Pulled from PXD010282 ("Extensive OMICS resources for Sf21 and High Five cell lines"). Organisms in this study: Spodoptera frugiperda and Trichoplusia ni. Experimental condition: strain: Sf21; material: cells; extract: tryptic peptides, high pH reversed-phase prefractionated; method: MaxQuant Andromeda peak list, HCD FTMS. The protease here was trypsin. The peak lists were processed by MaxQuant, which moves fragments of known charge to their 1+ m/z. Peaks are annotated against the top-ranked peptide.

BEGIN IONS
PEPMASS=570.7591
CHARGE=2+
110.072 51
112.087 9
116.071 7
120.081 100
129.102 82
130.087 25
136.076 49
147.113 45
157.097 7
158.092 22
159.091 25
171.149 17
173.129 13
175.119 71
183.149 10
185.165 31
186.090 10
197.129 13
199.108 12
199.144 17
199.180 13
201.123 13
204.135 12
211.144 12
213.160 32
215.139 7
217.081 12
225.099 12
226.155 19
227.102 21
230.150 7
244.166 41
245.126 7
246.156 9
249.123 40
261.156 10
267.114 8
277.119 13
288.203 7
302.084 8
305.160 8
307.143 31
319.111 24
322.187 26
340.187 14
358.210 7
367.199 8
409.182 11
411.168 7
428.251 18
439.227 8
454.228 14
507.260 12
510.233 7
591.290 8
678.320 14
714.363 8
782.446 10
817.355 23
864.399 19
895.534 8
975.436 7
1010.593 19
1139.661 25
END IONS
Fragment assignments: 147.113 y1; 204.135 y2; 367.199 y3; 454.228 y4; 591.290 y5; 678.320 y6; 864.399 y7; 277.119 b2; 129.102 y1-H2O; 130.087 y1-NH3; 975.436 y8-H2O; 249.123 a2; 110.072 immonium H; 120.081 immonium F; 136.076 immonium Y; 159.091 immonium W
Sequence: FEWSHSYGK [firm, 99%]
Molecular formula: C54H69N13O15 | Share of listed intensity explained: 41% | Bond coverage: 7 of 8 | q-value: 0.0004 | Precursor neutral mass: 1139.504 Da